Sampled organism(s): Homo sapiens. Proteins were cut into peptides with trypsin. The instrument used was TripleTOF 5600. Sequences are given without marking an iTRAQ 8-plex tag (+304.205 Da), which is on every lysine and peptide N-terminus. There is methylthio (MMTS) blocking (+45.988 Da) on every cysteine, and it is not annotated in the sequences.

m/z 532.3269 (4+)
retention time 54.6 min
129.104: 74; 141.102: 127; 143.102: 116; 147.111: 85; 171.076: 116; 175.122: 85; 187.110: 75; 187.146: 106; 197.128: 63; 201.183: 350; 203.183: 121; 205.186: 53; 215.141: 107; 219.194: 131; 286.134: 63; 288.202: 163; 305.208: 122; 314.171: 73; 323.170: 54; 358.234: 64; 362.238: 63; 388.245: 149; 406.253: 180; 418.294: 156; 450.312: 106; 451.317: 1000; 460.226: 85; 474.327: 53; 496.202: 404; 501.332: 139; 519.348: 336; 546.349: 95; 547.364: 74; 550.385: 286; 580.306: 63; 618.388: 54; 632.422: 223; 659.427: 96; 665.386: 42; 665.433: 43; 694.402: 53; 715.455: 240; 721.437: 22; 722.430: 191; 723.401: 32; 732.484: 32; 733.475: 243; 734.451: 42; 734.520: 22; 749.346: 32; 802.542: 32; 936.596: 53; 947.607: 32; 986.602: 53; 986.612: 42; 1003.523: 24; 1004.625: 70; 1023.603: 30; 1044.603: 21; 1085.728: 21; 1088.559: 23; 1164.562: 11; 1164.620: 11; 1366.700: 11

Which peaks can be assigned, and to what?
{"197.128": "int LT-H2O", "215.141": "int LT", "406.253": "b1", "451.317": "y1", "501.332": "b2-H2O", "519.348": "b2", "550.385": "y2", "632.422": "b3", "715.455": "b4-H2O", "722.430": "y4", "733.475": "b4", "947.607": "b6", "986.612": "b7-H2O", "1004.625": "b7", "1023.603": "y7"}

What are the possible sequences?
TILTLTGVSTLGDVK
Assignment confidence: confident, 99%

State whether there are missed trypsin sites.
None were missed.